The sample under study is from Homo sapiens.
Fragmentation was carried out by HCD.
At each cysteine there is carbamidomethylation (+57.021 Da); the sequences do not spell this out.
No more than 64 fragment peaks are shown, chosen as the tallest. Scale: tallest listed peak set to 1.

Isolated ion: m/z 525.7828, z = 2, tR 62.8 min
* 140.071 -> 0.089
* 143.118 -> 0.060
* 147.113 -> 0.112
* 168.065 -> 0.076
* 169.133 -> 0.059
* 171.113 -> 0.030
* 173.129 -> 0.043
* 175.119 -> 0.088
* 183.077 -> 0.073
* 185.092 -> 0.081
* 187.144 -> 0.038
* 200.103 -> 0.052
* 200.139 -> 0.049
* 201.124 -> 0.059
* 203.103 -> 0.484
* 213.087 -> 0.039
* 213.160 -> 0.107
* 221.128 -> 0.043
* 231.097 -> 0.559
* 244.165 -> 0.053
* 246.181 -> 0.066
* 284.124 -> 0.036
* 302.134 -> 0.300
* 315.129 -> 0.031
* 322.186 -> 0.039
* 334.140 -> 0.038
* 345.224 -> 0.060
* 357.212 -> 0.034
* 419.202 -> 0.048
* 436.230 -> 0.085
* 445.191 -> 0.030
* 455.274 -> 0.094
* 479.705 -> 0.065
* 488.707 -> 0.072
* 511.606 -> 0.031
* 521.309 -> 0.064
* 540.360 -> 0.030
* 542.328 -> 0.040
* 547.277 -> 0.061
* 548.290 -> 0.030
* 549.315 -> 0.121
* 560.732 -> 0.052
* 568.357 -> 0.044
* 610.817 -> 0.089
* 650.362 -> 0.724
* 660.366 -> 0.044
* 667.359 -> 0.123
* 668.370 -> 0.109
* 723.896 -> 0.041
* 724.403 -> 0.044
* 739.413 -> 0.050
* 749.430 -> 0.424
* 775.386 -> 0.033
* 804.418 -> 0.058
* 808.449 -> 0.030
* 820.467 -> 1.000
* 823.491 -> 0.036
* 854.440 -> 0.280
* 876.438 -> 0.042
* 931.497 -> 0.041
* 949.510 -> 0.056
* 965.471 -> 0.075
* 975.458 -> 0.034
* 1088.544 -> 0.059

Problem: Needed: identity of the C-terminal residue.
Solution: R, that is, arginine.

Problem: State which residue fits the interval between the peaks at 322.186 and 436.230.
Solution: A residue mass of 114.043, that of asparagine (N), matches the observed gap of 114.044.

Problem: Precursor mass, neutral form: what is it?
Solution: That works out to 1049.551 Da: (m/z − 1.00728) × 2.

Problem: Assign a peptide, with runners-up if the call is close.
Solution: TEAVTLNFR
ID confidence: very strong, 99%

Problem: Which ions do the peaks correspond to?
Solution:
  820.467 y7
  650.362 y5
  231.097 b2
  203.103 a2
  749.430 y6
  302.134 b3
  549.315 y4
  175.119 y1
  436.230 y3
  143.118 internal AV-CO
  201.124 internal VT
  949.510 y8
  419.202 y3-NH3
  173.129 internal VT-CO
  876.438 b8
  931.497 y8-H2O
  322.186 y2
  213.087 b2-H2O
  284.124 b3-H2O
  171.113 internal AV

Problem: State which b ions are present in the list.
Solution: b2, b3 and b8.

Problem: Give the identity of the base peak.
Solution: mz=820.467; ion=y7; description=the last 7 residues (AVTLNFR), charge 1+

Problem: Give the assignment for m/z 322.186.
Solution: The annotation at m/z 322.186 is y2, which stands for the last 2 residues (FR), charge 1+.